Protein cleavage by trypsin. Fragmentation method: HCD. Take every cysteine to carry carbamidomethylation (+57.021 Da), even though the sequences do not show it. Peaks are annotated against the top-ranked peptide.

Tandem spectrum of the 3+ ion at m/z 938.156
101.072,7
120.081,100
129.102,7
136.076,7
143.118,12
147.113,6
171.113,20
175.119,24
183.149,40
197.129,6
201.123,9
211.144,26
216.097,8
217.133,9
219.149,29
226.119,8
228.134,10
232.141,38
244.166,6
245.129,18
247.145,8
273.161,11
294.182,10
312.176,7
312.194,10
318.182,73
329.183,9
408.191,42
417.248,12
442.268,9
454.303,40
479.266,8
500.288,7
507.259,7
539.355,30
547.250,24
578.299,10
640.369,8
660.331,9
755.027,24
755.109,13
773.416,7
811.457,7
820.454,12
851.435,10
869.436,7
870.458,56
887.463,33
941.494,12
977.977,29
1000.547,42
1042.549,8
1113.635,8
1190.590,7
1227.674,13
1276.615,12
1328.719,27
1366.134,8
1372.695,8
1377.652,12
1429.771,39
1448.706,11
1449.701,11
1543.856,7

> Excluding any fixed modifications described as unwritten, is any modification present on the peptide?
Yes, the peptide bears oxidation on M16.

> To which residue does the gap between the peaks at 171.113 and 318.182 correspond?
The interval measures 147.069 and matches phenylalanine (F), residue mass 147.068.

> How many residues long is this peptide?
25 residues.

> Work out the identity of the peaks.
- y1, 175.119
- y2, 312.176
- y6, 773.416
- y7, 870.458
- y8, 941.494
- y9, 1042.549
- y11, 1276.615
- y12, 1377.652
- y13, 1448.706
- y17²⁺, 977.977
- b2, 171.113
- b3, 318.182
- b4, 417.248
- a2, 143.118
- int(QSL), 329.183
- int(PFY), 408.191
- int(QSLI), 442.268
- int(PFYV), 507.259
- int(PFYVA), 578.299
- imm. Q, 101.072
- imm. F, 120.081
- imm. Y, 136.076
- y13 M+1, 1449.701

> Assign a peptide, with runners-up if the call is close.
  GIFVQSLIPFYVATSM[Oxidation]TAPSNFLHR 0.99

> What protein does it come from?
Inactive hydroxysteroid dehydrogenase-like protein 1 (HSDL1, Q3SXM5, Homo sapiens), residues 240 to 264.

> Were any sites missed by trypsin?
There are none.